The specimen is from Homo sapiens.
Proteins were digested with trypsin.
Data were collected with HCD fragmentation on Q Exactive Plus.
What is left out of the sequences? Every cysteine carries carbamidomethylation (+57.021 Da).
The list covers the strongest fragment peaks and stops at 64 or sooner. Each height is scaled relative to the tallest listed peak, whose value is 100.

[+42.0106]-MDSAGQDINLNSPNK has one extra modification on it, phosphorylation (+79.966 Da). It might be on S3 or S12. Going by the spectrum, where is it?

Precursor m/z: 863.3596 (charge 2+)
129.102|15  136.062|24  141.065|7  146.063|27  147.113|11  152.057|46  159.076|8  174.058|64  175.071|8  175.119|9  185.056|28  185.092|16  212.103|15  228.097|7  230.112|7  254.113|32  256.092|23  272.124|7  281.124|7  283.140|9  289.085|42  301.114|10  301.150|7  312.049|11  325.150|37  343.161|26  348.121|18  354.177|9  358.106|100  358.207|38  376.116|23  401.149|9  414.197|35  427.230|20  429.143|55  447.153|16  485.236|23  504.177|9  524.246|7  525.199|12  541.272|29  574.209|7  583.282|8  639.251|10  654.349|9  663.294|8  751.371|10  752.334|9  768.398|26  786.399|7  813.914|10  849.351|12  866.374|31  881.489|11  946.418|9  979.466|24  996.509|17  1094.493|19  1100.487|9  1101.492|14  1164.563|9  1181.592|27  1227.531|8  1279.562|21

b3 at 376.116, y7 at 866.374 and y8 at 979.466 will fit S12 but will not fit S3. The answer is S12, corresponding to [+42.0106]-MDSAGQDINLNS[+79.9663]PNK.

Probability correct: 0.99
Assignments: 147.113 y1; 358.207 y3; 525.199 y4; 639.251 y5; 752.334 y6; 866.374 y7; 979.466 y8; 1094.493 y9; 1279.562 y11; 174.058 b1; 289.085 b2; 376.116 b3; 447.153 b4; 504.177 b5; 129.102 y1-H2O; 427.230 y4-H3PO4; 541.272 y5-H3PO4; 654.349 y6-H3PO4; 768.398 y7-H3PO4; 849.351 y7-NH3; 881.489 y8-H3PO4; 996.509 y9-H3PO4; 1181.592 y11-H3PO4; 358.106 b3-H2O; 429.143 b4-H2O; 146.063 a1; 348.121 a3; 141.065 internal SA-H2O; 159.076 internal SA; 212.103 internal PN; 301.114 internal GQD; 343.161 internal DIN; 414.197 internal GQDI